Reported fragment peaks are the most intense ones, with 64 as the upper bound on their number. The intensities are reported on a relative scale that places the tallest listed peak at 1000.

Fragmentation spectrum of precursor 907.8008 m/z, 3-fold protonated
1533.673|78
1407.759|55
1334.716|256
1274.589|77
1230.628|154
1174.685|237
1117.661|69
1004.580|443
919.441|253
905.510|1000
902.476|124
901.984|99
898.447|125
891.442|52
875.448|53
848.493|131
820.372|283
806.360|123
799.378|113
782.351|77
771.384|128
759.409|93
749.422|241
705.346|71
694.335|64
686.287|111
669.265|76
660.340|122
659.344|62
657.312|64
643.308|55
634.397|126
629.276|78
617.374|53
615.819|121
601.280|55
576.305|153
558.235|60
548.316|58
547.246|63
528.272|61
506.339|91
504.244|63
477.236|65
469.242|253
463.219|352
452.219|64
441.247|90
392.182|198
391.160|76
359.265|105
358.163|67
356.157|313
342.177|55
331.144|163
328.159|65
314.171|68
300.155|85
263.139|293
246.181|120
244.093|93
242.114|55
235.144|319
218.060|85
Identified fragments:
246.181 y2
359.265 y3
506.339 y4
634.397 y5
749.422 y6
848.493 y7
905.510 y8
1004.580 y9
1117.661 y10
1174.685 y11
1334.716 y12
901.984 y17++
263.139 b2
392.182 b3
463.219 b4
576.305 b5
705.346 b6
820.372 b7
919.441 b8
1274.589 b12
617.374 y5-NH3
659.344 y12-NH3++
235.144 a2
891.442 a8
218.060 int. C(cam)G
242.114 int. PSG
244.093 int. DQ
300.155 int. VEA
314.171 int. EAI
331.144 int. IC(cam)G
356.157 int. PSGN
358.163 int. IED
391.160 int. DQF
469.242 int. PSGNI
504.244 int. DQFL
629.276 int. PSGNIC(cam)
Peptide matches: {"YVEAIEDVPSGNIC(cam)GLVGVDQFLVK": "firm, 99%"}
Mods: carbamidomethylation on C14
Chemical formula: C122H193N29O39S
Calculated monoisotopic mass: 2720.3731 Da
Bond coverage: 19 of 24
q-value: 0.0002
Neutral mass: 2720.381 Da
Order not shown by the fragments: Y1-V2, P9-N12, V24-K25

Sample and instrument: The sample is from Bombyx mori. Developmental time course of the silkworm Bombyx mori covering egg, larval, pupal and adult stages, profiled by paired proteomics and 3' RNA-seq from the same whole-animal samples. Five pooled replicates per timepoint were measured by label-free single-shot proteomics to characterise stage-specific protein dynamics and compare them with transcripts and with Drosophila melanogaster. Sample conditions: material: whole animal; time: egg, freshly laid (white); stage: egg. The peptides result from digestion with trypsin. Instrument: Orbitrap Exploris 480, HCD.